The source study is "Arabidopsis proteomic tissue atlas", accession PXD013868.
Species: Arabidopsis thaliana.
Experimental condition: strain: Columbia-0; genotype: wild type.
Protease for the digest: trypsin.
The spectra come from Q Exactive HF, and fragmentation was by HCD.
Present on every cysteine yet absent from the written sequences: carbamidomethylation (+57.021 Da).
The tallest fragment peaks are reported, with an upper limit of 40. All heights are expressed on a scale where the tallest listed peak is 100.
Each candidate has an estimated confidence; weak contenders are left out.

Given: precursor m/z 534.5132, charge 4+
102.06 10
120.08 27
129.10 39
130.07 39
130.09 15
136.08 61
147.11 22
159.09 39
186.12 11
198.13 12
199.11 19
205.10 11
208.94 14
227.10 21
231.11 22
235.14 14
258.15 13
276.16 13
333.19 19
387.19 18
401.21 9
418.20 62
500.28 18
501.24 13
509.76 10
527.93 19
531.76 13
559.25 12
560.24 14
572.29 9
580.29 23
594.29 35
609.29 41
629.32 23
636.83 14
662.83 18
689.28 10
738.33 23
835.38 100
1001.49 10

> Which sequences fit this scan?
KGSQVEKEDWLPEGFEEK
Estimated confidence: 0.99

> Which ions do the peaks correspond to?
102.06  immonium E
120.08  immonium F
129.10  y1-18
130.09  y1-17
147.11  y1
159.09  immonium W
186.12  b2
199.11  PE-28 internal
205.10  GF internal
227.10  PE internal
258.15  y2-18
276.16  y2
387.19  y3-18
401.21  b4
418.20  y7(2+)
500.28  b5
559.25  KEDW internal
560.24  PEGFE internal
594.29  b10(2+)
609.29  y5
629.32  b6
689.28  PEGFEE internal
738.33  y6
835.38  y7
1001.49  b9

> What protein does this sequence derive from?
UDP-glycosyltransferase 73B1 (UGT73B1, Q8VZE9), residues 327 to 344 (other genes whose proteins hold it: 1).